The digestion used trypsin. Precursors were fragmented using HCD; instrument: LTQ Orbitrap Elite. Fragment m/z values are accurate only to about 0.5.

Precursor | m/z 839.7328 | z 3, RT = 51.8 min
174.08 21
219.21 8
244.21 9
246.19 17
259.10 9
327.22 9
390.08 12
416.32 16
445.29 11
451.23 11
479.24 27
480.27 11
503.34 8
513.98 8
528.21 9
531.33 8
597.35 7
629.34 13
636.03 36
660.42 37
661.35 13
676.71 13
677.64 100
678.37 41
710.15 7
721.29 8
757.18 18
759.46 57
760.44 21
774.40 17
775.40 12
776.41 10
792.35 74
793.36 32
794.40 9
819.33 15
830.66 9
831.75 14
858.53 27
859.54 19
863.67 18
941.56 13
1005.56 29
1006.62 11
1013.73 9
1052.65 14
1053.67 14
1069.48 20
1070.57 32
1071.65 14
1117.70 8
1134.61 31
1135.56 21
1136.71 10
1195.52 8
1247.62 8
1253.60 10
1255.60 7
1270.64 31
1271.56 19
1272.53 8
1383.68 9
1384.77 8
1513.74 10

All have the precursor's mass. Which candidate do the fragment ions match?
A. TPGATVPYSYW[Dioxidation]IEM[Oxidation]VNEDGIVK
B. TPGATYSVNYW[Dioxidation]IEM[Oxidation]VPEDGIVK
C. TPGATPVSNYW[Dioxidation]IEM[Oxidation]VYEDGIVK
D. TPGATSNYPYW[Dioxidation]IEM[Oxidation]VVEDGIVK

TPGATSNYPYW[Dioxidation]IEM[Oxidation]VVEDGIVK, listed as D.

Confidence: 90%
Interpreted peaks: [(246.19, "y2"), (416.32, "y4"), (531.33, "y5"), (660.42, "y6"), (759.46, "y7"), (858.53, "y8"), (1005.56, "y9"), (503.34, "y9^2"), (1134.61, "y10"), (1247.62, "y11"), (863.67, "y14^2"), (327.22, "b4"), (629.34, "b7"), (792.35, "b8"), (445.29, "b9^2"), (1270.64, "b11"), (636.03, "b11^2"), (1383.68, "b12"), (757.18, "b13^2"), (830.66, "b14^2"), (1117.70, "y10-NH3"), (774.40, "b8-H2O"), (661.35, "y6 isotope"), (760.44, "y7 isotope"), (793.36, "b8 isotope"), (859.54, "y8 isotope"), (1006.62, "y9 isotope"), (1135.56, "y10 isotope"), (1271.56, "b11 isotope"), (1384.77, "b12 isotope")]